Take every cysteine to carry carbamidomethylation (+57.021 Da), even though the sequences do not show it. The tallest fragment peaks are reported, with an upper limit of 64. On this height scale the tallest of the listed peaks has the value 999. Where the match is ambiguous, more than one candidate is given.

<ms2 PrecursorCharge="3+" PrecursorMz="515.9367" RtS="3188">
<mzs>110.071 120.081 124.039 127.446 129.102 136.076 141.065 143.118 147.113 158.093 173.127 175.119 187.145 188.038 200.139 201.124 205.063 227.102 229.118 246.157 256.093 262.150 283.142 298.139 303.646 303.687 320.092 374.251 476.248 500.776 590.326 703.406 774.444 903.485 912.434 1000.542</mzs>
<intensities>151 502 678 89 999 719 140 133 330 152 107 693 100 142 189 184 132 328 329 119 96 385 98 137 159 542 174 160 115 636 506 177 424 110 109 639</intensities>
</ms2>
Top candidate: GM(+15.99)DIIPEAITDAKR (99%)
PTMs: oxidation on M2
Matched intensity: 39%
Bonds covered: 9 of 13
Protein: Uncharacterized RNA methyltransferase SMU_1779c (SMU_1779c, Q8DSK3)
Position in protein: 332-345
Taxon: Streptococcus mutans
Residues whose order the peaks leave open: G1-M2, T10-D11, A12-K13
Fragment ions: 141.065 [b(2)-CH4SO]; 158.093 [y(1)-NH3]; 175.119 [y(1)]; 205.063 [b(2)]; 256.093 [b(3)-CH4SO]; 298.139 [internal-PEA]; 320.092 [b(3)]; 374.251 [y(3)]; 500.776 [y(9)^2]; 590.326 [y(5)]; 703.406 [y(6)]; 774.444 [y(7)]; 903.485 [y(8)]; 1000.542 [y(9)]

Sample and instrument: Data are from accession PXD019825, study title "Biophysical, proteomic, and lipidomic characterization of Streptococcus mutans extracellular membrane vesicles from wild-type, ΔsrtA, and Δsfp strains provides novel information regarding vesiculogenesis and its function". The sample material stems from Streptococcus mutans serotype C. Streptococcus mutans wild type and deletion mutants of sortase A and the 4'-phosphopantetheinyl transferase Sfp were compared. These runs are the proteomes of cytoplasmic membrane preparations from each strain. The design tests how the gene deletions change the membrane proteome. Sample conditions: material: cytoplasmic membrane; medium: Terleckyj defined medium; genotype: wild type. Cleavage enzyme: trypsin. MS instrument: Q Exactive HF.